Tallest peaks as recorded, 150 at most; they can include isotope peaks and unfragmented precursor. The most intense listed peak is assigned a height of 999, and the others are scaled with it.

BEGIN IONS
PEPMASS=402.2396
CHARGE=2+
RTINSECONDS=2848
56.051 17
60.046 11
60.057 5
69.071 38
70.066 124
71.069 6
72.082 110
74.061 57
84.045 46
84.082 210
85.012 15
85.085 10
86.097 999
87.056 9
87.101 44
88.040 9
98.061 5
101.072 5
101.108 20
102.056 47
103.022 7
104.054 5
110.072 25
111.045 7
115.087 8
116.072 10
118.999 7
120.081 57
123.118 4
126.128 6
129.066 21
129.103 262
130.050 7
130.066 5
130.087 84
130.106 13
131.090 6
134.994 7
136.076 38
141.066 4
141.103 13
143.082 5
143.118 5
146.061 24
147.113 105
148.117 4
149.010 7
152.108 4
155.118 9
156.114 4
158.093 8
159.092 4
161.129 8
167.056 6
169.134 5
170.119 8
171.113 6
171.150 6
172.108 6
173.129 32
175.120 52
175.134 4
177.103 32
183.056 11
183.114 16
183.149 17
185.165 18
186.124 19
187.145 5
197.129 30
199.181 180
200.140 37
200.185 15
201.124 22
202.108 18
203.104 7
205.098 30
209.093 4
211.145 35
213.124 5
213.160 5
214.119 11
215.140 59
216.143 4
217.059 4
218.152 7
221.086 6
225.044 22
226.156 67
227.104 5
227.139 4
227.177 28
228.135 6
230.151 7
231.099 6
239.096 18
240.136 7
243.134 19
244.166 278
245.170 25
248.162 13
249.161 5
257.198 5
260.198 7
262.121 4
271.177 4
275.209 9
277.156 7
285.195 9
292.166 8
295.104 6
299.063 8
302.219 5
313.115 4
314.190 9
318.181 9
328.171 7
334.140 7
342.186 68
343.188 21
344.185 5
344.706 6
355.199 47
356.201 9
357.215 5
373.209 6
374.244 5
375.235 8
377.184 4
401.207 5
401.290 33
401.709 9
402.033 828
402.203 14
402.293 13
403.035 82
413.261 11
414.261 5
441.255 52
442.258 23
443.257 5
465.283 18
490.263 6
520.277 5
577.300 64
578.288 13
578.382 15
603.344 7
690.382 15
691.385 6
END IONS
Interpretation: LLGFEPK
P(correct): 90%
PTMs: none; Molecular formula: C39H62N8O10; Monoisotopic mass: 802.4589 Da; Mass error: +7.2 ppm; Explained intensity: 54%; Bonds covered: 6 of 6; Observed mass: 802.465 Da; Stretches of unproven order: none
Ion assignments: 70.066 imm P, 71.069 imm P M+1, 84.045 imm E-H2O, 84.082 imm K-NH3, 85.085 imm K-NH3 M+1, 86.097 imm L/I, 87.101 imm L/I M+1, 101.108 imm K, 102.056 imm E, 120.081 imm F, 129.103 y1-H2O, 130.087 y1-NH3, 131.090 y1-NH3 M+1, 143.118 internal-LG-CO, 147.113 y1, 148.117 y1 M+1, 171.113 internal-LG, 177.103 internal-GF-CO, 199.181 a2, 200.185 a2 M+1, 205.098 internal-GF, 209.093 internal-EP-H2O, 226.156 y2-H2O, 227.104 internal-EP, 227.139 y2-NH3, 227.177 b2, 244.166 y2, 245.170 y2 M+1, 318.181 internal-LGF, 334.140 internal-GFE, 355.199 y3-H2O, 356.201 y3-H2O M+1, 373.209 y3, 520.277 y4, 577.300 y5, 690.382 y6, 691.385 y6 M+1

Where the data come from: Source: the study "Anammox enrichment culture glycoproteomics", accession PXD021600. The study covers Candidatus Kuenenia stuttgartensis and Candidatus Brocadia sapporoensis. Experimental condition: material: enrichment culture biomass. The peptides result from digestion with trypsin. Tandem mass spectra were obtained on Q Exactive by means of HCD fragmentation.